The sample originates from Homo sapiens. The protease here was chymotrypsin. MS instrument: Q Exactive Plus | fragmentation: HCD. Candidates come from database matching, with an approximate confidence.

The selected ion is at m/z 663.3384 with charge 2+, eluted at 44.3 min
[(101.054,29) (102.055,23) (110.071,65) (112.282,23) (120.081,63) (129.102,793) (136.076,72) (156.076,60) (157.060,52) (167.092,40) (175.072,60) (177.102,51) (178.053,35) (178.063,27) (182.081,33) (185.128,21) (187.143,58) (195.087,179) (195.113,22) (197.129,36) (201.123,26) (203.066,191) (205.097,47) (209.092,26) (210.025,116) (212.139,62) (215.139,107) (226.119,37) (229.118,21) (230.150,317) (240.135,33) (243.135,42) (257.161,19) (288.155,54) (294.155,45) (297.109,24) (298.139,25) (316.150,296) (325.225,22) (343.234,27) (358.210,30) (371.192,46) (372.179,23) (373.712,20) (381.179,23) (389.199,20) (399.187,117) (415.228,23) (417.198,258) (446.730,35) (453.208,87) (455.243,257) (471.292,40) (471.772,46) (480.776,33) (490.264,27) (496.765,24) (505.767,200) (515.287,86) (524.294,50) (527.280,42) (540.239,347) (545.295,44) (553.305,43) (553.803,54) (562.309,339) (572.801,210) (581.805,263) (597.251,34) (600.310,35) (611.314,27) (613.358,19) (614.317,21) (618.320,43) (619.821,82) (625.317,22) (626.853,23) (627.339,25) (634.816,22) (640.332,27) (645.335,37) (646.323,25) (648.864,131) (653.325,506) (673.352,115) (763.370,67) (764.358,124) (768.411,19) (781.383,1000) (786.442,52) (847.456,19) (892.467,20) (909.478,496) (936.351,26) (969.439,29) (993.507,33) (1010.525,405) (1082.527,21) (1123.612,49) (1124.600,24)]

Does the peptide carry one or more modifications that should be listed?
Negative.

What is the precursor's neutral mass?
A neutral mass of 1324.662 Da follows from (m/z − 1.00728) × 2.

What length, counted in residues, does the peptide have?
Length: 11 residues.

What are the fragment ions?
182.081 y1, 297.109 y2, 453.208 y3, 540.239 y4, 653.325 y5, 781.383 y6, 909.478 y7, 455.243 y7(2+), 1010.525 y8, 505.767 y8(2+), 1123.612 y9, 562.309 y9(2+), 619.821 y10(2+), 203.066 b2, 316.150 b3, 417.198 b4, 545.295 b5, 673.352 b6, 786.442 b7, 515.287 b9(2+), 572.801 b10(2+), 763.370 y6-H2O, 764.358 y6-NH3, 446.730 y7-NH3(2+), 993.507 y8-NH3, 496.765 y8-H2O(2+), 553.305 y9-H2O(2+), 611.314 y10-NH3(2+), 298.139 b3-H2O, 399.187 b4-H2O, 527.280 b5-H2O, 175.072 a2, 288.155 a3, 389.199 a4, 187.143 internal LT-CO, 197.129 internal LT-H2O, 201.123 internal IS, 212.139 internal TK-H2O, 215.139 internal LT, 229.118 internal DL, 230.150 internal TK, 257.161 internal KQ, 325.225 internal LTK-H2O, 343.234 internal LTK, 358.210 internal TKQ, 471.292 internal LTKQ, 136.076 imm Y, 553.803 y9-H2O(2+) iso1

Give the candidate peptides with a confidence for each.
SDLTKQISRDY [secure, 99%]

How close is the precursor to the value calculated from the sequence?
Taking 663.3384 as the calculated m/z, the error equals 0.0 ppm.

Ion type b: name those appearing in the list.
b2, b3, b4, b5, b6, b7, b9 and b10.